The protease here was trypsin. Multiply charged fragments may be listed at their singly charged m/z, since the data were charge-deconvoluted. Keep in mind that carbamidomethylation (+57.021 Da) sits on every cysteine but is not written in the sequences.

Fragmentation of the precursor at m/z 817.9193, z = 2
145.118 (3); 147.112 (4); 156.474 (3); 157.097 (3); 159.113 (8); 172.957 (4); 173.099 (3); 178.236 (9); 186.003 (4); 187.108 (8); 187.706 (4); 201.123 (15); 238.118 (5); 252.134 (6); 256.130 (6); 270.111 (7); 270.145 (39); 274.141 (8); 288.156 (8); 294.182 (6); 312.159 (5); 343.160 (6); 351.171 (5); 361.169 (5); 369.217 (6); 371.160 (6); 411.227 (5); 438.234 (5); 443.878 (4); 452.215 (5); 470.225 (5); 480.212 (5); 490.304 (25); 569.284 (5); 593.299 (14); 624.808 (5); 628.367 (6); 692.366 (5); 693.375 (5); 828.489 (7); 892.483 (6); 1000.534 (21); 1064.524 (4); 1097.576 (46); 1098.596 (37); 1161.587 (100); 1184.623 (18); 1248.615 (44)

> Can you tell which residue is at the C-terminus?
Lysine, symbol K.

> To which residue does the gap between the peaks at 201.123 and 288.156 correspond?
It works out to 87.033, which fits serine (S) (residue mass 87.032).

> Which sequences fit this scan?
* LSSVSPGDTVVIEGM[+15.9949]K - 0.99

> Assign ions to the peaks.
{"y1": 147.112, "internal SV-CO": 159.113, "internal SV": 187.108, "b2": 201.123, "internal SSV-H2O": 256.130, "internal PGD": 270.111, "b3-H2O": 270.145, "internal SSV": 274.141, "b3": 288.156, "y3": 351.171, "b4-H2O": 369.217, "y8-NH3++": 438.234, "internal PGDTV": 470.225, "y4": 480.212, "y5": 593.299, "y12++": 624.808, "y6-CH4SO": 628.367, "y6": 692.366, "y8-CH4SO": 828.489, "y8": 892.483, "y10-CH4SO": 1000.534, "y10": 1064.524, "y11": 1161.587, "y12-CH4SO": 1184.623, "y12": 1248.615}

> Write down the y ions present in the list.
y1, y3, y4, y5, y6, y8, y10, y11 and y12.